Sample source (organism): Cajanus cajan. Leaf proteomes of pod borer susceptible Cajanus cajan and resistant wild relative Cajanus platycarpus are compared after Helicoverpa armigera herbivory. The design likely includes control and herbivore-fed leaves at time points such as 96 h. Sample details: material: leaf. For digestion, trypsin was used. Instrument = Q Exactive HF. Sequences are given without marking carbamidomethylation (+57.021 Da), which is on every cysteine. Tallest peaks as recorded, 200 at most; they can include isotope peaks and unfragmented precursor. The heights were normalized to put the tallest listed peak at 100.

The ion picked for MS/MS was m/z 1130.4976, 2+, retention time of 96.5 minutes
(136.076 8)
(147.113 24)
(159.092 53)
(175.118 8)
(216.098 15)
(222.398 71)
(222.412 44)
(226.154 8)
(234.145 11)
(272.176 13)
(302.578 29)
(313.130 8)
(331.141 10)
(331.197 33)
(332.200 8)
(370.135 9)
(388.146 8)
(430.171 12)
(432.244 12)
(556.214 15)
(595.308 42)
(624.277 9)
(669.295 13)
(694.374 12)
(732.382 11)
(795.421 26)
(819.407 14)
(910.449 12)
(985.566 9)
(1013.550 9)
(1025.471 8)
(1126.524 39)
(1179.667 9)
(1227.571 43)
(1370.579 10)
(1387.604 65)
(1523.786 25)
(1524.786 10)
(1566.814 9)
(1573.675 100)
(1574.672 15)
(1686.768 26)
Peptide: GADGSWLWCTTDDTVYDAVK
Probability correct: 0.99
Other candidates: none
Chemical formula: C99H142N24O35S
Theoretical neutral mass: 2258.9790 Da
Matched intensity: 63%
From protein: CBS domain-containing protein (KK1_010831, A0A151TX05)
Assigned peaks:
imm. Y 136.076
y1 147.113
imm. W 159.092
a3 216.098
int GSW-H2O 313.130
int GSW 331.141
b5-H2O 370.135
b5 388.146
y4 432.244
b6-H2O 556.214
y5 595.308
b7-H2O 669.295
y6 694.374
y7 795.421
y8 910.449
y9 1025.471
y10 1126.524
y11 1227.571
y12-NH3 1370.579
y12 1387.604
y13 1573.675
y13 13C 1574.672
y14 1686.768